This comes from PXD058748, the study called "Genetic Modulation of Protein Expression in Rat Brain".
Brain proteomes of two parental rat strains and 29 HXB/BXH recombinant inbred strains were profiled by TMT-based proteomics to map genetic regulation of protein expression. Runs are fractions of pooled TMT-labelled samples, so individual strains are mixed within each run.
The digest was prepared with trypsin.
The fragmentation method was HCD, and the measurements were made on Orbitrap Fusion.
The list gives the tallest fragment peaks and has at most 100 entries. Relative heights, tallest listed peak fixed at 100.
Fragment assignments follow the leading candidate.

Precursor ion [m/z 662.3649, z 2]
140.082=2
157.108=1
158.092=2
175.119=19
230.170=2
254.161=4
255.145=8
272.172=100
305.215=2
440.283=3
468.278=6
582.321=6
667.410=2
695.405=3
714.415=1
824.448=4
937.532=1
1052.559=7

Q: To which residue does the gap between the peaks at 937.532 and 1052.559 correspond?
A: Gap of 115.027 observed, consistent with residue mass 115.027 for aspartate (D).

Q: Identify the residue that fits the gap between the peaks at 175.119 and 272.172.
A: Measured gap 97.053 versus residue mass 97.053: a match to proline (P).

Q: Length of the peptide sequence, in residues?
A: The peptide has 8 residues.

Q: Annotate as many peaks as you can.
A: {"y2": 272.17, "y1": 175.12, "y2-NH3": 255.15, "b6": 1052.56, "b2": 582.32, "b1": 468.28, "b4": 824.45, "y2-H2O": 254.16, "b3": 695.41, "a1": 440.28, "tag ion": 305.22, "a3": 667.41, "y1-NH3": 158.09, "b5": 937.53, "y1-H2O": 157.11}

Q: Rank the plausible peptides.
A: [TMTpro]-YNIELDPR - 0.99

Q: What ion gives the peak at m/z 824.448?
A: m/z: 824.448 | Ion: b4 | Description: the first 4 residues (YNIE), charge 1+

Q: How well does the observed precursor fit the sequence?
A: theoretical_mz=662.3650; error=-0.2 ppm.